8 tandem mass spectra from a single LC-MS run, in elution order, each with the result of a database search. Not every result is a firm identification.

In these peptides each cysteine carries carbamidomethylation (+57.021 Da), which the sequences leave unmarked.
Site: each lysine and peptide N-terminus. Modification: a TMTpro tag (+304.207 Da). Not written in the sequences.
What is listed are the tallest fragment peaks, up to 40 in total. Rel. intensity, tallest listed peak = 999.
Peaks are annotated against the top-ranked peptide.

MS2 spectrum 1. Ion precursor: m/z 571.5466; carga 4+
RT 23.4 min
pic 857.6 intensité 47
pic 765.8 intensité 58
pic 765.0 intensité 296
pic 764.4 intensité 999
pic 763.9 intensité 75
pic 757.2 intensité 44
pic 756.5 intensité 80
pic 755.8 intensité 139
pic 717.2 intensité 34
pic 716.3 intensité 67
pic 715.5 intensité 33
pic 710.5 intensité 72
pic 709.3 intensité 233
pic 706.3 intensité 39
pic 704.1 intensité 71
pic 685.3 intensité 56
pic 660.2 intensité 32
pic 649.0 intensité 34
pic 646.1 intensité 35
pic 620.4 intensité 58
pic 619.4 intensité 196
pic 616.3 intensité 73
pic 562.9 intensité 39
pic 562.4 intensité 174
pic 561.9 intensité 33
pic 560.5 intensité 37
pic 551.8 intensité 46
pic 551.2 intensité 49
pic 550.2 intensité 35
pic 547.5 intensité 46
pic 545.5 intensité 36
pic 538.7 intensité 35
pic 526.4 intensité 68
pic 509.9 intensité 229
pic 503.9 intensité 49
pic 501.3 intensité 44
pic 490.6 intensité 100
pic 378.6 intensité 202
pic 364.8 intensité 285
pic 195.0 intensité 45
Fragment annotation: 562.4 is b3 +GAE, 619.4 is b4 +G, 756.5 is b5 +H, 378.6 is b5++, 763.9 is b12++, 509.9 is b12+++ or y14+++, 620.4 is b4 13C
Peptide candidates:
1. GAEGHPGERPPHSVPNNAR (prob. 0.90)
Molecular formula: C90[13C]7H152N32[15N]2O30

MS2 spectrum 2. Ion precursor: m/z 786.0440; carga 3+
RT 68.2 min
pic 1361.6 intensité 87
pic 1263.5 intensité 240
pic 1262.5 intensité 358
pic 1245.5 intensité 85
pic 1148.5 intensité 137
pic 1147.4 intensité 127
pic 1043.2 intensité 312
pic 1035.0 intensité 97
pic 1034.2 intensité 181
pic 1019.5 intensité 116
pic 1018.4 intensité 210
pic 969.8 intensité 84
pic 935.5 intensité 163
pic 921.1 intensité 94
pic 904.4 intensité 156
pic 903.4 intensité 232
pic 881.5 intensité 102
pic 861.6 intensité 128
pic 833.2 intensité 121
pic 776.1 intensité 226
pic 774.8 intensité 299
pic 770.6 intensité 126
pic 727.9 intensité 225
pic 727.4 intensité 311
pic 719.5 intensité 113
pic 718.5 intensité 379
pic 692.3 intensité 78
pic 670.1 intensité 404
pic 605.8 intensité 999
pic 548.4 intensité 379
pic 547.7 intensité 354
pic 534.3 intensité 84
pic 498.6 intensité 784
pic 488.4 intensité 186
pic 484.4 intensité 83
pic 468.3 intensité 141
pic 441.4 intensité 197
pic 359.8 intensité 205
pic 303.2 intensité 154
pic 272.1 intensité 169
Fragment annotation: 272.1 is y2 +PR, 488.4 is y4 +SE, 692.3 is y6 +GF, 903.4 is y8 +NP, 1018.4 is y9 +D, 1147.4 is y10 +E, 1262.5 is y11 +D, 1361.6 is y12 +V, 468.3 is b1 +Y, 303.2 is b2++ +H, 718.5 is b3 +I, 359.8 is b3++, 881.5 is b4 +Y, 441.4 is b4++, 498.6 is b5++ +N, 547.7 is b6++ +V, 605.8 is b7++ +D, 670.1 is b8++ +E, 727.4 is b9++ +D, 833.2 is b11++ +NP, 861.6 is b12++ +G, 1043.2 is b15++ +FSE, 1245.5 is y11-NH3, 1034.2 is b15-H2O++, 719.5 is b3 13C, 904.4 is y8 13C, 1019.5 is y9 13C, 1263.5 is y11 13C
Peptide candidates:
1. YHIYNVDEDNPGFSEPR (prob. 0.99)
Molecular formula: C99[13C]7H151N25[15N]2O34

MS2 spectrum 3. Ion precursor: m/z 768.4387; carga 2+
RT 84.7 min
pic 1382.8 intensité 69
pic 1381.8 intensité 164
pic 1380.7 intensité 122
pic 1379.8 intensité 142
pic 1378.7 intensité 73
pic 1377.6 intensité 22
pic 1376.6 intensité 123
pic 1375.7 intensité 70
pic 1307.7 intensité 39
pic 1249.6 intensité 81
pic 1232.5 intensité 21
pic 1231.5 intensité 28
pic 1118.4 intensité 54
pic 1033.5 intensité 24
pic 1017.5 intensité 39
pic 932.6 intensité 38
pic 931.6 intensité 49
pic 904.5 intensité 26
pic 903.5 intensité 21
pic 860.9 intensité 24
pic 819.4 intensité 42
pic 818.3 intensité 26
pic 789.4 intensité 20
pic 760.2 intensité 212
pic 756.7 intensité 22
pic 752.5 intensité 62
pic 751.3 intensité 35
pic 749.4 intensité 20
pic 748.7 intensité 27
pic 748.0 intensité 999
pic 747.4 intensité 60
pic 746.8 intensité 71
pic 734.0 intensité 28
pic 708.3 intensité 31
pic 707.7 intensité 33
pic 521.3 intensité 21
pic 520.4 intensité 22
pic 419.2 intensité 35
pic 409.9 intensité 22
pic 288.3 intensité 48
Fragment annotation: 288.3 is y2 +LR, 789.4 is y7, 903.5 is y8 +N, 419.2 is b1 +N, 520.4 is b2 +T, 747.4 is b4 +LN, 818.3 is b5 +A, 931.6 is b6 +L, 1231.5 is b9-NH3, 1232.5 is b9-NH3 13C
Peptide candidates:
1. NTLNALTSELR (prob. 0.90)
Molecular formula: C59[13C]7H115N17[15N]2O22

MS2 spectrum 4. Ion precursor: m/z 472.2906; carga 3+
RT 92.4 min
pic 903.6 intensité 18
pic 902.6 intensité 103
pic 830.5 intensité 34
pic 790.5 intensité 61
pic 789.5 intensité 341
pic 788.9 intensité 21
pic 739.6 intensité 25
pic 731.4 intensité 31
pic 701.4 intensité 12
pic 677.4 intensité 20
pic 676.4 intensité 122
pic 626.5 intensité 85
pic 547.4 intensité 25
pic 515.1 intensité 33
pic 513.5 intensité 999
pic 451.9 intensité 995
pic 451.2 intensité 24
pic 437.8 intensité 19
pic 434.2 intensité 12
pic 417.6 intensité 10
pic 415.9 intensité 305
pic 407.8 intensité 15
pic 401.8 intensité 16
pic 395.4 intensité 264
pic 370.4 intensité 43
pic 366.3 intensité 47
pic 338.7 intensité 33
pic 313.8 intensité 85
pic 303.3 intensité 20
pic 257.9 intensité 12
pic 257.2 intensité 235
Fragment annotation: 303.3 is y2 +QR, 513.5 is y4 +PL, 257.2 is y4++, 626.5 is y5 +I, 313.8 is y5++, 739.6 is y6 +I, 370.4 is y6++, 547.4 is b2 +EI, 676.4 is b3 +E, 789.5 is b4 +I, 395.4 is b4++, 902.6 is b5 +I, 451.9 is b5++, 677.4 is b3 13C, 790.5 is b4 13C, 903.6 is b5 13C
Peptide candidates:
1. EIEIIPLQR (prob. 0.99)
Molecular formula: C58[13C]7H112N14[15N]2O18

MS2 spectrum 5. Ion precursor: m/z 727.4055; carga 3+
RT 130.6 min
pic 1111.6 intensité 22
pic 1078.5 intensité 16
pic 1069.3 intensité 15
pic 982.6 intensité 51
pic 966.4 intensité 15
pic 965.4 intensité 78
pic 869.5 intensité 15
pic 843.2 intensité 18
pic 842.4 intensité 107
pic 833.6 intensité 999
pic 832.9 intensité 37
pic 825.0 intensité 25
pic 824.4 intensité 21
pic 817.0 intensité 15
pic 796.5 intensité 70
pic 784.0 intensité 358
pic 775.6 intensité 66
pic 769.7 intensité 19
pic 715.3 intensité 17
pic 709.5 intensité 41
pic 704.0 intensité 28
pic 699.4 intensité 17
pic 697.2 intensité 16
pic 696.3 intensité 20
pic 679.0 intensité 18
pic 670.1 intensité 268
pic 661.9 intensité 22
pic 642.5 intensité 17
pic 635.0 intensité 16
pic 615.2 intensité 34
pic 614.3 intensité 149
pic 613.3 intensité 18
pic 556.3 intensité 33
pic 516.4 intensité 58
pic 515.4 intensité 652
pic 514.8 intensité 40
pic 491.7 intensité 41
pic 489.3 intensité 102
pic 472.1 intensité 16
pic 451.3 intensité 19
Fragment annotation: 515.4 is y5, 614.3 is y6 +V, 842.4 is y8 +DL, 489.3 is b2 +AL, 796.5 is b5 +PPL, 982.6 is b6 +W, 1111.6 is b7 +E, 670.1 is b9++ +NL, 784.0 is b11++ +DL, 833.6 is b12++ +V, 516.4 is y5 13C, 615.2 is y6 13C, 843.2 is y8 13C
Peptide candidates:
1. ALPPLWENLDLVPAGDR (prob. 0.90)
Molecular formula: C94[13C]7H159N23[15N]2O28

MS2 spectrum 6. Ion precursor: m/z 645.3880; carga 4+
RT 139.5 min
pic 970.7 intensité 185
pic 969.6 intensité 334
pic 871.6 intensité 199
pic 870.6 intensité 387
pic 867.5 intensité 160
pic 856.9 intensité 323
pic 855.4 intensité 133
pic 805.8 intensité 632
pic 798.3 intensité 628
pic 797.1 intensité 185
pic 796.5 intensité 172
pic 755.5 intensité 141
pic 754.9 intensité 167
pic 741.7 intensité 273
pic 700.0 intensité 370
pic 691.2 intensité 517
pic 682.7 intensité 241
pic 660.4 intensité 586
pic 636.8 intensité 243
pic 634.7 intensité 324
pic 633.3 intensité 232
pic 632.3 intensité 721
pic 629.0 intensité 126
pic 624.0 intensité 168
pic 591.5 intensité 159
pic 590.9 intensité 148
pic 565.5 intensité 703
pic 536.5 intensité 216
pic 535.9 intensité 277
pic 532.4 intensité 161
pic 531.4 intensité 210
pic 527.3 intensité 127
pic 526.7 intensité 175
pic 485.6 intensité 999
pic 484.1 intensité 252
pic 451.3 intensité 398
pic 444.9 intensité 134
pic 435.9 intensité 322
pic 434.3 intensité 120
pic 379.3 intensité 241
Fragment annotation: 451.3 is y1 +K, 565.5 is y2 +N, 867.5 is y5 +NTS, 691.2 is y10++, 754.9 is y11++ +Q, 805.8 is y12++ +T, 531.4 is b2 +LL, 660.4 is b3 +E, 870.6 is b5 +PL, 969.6 is b6 +V, 700.0 is b10++, 856.9 is b13++ +TLV, 796.5 is y12-H2O++, 741.7 is b11-H2O++, 798.3 is b12-H2O++, 434.3 is y1-NH3 or y5++, 632.3 is a3 or y9-H2O++, 871.6 is b5 13C, 970.7 is b6 13C
Peptide candidates:
1. LLEPLVTQVTTLVNTSNK (prob. 0.80)
2. LLEPLVTQVTTLVNTNSK (prob. 0.20)

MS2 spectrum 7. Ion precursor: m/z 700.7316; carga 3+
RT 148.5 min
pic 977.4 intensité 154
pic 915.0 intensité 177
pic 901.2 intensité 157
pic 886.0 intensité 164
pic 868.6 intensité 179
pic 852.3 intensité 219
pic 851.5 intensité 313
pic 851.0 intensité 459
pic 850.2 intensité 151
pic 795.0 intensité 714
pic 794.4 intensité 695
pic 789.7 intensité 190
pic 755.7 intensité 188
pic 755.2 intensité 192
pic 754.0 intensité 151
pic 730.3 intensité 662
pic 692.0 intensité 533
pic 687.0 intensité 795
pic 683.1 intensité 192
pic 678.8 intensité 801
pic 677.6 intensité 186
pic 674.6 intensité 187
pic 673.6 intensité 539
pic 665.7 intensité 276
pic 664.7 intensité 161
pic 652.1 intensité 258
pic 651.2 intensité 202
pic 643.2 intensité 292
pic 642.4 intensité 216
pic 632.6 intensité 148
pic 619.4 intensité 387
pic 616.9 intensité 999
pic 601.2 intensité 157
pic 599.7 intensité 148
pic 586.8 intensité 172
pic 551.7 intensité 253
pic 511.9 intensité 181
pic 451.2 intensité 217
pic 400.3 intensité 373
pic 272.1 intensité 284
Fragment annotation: 272.1 is y2 +PR, 400.3 is y3 +Q, 642.4 is y5 +EL, 755.2 is y6 +L, 868.6 is y7 +L, 551.7 is b7++, 616.9 is b8++ +M, 673.6 is b9++ +L, 730.3 is b10++ +L, 794.4 is b11++ +E, 851.0 is b12++ +L, 915.0 is b13++ +Q
Peptide candidates:
1. LQEALQNMLLELQPR (prob. 0.90)
Molecular formula: C86[13C]7H159N23[15N]2O27S

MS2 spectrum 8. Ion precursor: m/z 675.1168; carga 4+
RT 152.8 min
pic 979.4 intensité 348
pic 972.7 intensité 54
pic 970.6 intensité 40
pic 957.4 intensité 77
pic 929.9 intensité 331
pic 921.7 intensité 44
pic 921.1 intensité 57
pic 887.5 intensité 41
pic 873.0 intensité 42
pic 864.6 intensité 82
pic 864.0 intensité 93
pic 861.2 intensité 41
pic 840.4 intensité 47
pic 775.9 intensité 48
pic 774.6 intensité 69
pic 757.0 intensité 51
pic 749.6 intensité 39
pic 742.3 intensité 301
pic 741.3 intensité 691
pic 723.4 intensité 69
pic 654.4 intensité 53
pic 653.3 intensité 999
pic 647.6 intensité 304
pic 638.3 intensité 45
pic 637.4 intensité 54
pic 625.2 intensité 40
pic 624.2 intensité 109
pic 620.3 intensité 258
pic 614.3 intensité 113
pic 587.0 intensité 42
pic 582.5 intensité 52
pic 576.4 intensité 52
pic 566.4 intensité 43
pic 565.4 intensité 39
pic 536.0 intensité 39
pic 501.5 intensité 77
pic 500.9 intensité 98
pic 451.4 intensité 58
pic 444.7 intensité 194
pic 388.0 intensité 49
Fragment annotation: 741.3 is y8, 840.4 is y9 +V, 774.6 is b4, 887.5 is b5 +L, 500.9 is b6++ +L, 757.0 is b11++, 873.0 is b13++ +TM, 929.9 is b14++ +L, 979.4 is b15++ +V, 723.4 is y8-H2O, 864.0 is b13-H2O++, 742.3 is y8 13C
Peptide candidates:
1. LDQILLNGNNITMLVPGGEGPEV (prob. 0.60)

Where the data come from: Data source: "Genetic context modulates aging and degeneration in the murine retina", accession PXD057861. Source organism: Mus musculus. Half retinas extracted in methanol:acetonitrile:water, protein pellets resolubilized, reduced, alkylated, trypsin digested, C18 cleaned, TMTpro 16-plex labelled with pooled carrier; nanoLC 180 min on Orbitrap Eclipse with FAIMS, SPS MS3 real-time search, positive mode. Sample details: material: retina; mixed conditions: nine mouse strains at 4, 12 and 18 months, both sexes, plus pooled carrier channel. Proteins were cut into peptides with trypsin. Fragmentation by CID; spectra measured on Orbitrap Eclipse. Fragment tolerance: 0.5 m/z.